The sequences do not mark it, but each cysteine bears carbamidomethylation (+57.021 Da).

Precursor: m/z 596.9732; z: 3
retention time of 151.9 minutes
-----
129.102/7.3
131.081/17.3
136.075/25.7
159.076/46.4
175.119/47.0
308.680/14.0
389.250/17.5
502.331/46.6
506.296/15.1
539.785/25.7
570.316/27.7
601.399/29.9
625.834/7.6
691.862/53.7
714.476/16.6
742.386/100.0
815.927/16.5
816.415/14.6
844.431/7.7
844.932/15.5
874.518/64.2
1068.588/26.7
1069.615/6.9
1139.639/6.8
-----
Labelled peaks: 175.119 (y1) | 389.250 (y3) | 502.331 (y4) | 601.399 (y5) | 714.476 (y6) | 874.518 (y7) | 506.296 (y8++) | 1068.588 (y9) | 1139.639 (y10) | 570.316 (y10++) | 691.862 (y12++) | 742.386 (y13++) | 815.927 (y14++) | 844.431 (y15++) | 159.076 (b2) | 625.834 (y11-H2O++) | 131.081 (a2) | 844.932 (y15++ isotope)
Peptide: TGFTNEAGHCLVLLTR
ID confidence: 99%
Other contenders: none
Mods: only the fixed ones; Monoisotopic mass: 1787.8989 Da; Error: -0.6 ppm; Matched intensity: 86%; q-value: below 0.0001; Protein match: Periplasmic murein D-alanyl-D-alanine endopeptidase (pbpG, Q88GD0); Protein's organism: Pseudomonas putida; Precursor neutral mass: 1787.898 Da; Residues the ladder does not order: N5-E6, L14-T15

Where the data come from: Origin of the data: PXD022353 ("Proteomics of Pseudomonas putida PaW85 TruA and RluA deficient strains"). Material from Pseudomonas putida KT2440 was analysed. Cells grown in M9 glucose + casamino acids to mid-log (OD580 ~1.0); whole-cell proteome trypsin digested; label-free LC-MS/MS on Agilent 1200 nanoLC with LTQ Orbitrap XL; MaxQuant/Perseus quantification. Conditions of this sample: strain: PaW85 (KT2440 isogenic); material: whole cells; genotype: rluA deletion; medium: M9 glucose + casamino acids; time: mid-log phase. Protein cleavage by trypsin. The mass spectrometer used for acquisition was LTQ Orbitrap XL.